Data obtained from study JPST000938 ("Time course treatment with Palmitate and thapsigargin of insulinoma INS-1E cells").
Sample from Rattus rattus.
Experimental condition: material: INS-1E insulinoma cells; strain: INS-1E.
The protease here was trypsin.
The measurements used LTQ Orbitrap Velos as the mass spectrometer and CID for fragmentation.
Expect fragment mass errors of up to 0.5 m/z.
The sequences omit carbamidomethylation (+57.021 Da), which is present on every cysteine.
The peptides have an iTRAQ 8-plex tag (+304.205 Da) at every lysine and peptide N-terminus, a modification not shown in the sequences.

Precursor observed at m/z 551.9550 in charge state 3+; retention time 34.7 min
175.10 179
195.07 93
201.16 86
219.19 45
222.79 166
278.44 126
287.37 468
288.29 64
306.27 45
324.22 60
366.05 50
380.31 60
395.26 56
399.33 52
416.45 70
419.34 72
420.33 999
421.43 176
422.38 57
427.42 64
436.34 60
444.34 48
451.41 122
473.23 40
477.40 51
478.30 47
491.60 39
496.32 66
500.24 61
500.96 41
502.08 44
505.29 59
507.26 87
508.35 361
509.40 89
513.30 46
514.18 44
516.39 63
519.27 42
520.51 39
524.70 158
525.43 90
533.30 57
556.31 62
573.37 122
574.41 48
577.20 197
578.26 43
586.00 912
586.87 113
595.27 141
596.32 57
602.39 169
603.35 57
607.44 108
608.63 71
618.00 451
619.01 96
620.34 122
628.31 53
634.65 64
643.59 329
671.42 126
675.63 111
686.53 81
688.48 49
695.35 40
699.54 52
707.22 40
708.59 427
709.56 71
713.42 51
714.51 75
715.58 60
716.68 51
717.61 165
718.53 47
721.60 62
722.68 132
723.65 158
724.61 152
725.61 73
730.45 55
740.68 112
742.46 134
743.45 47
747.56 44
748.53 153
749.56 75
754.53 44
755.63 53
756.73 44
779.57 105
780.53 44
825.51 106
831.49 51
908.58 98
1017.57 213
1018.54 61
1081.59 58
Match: DLSQM[+15.9949]ADELRR (near certain)
Molecular formula: C60[13C]7H116N21[15N]O24S | Theoretical neutral mass: 1652.8459 Da | Precursor mass error: -1.6 ppm | Explained intensity: 34% | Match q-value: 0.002 | Order taken from the database: L9-R10
Peak identities:
| m/z | ion |
|---|---|
| 175.10 | y1 |
| 222.79 | y3++ |
| 287.37 | y4++ |
| 380.31 | y6++ |
| 420.33 | b1 |
| 421.43 | b1 M+1 |
| 444.34 | y3 |
| 533.30 | b2 |
| 573.37 | y4 |
| 574.41 | y4 M+1 |
| 602.39 | b3-H2O |
| 603.35 | b3-H2O M+1 |
| 618.00 | y10++ |
| 620.34 | b3 |
| 671.42 | y5-NH3 |
| 688.48 | y5 |
| 730.45 | b4-H2O |
| 740.68 | b10++ |
| 742.46 | y6-NH3 |
| 743.45 | y6-NH3 M+1 |
| 748.53 | b4 |
| 749.56 | b4 M+1 |
| 1081.59 | b7 |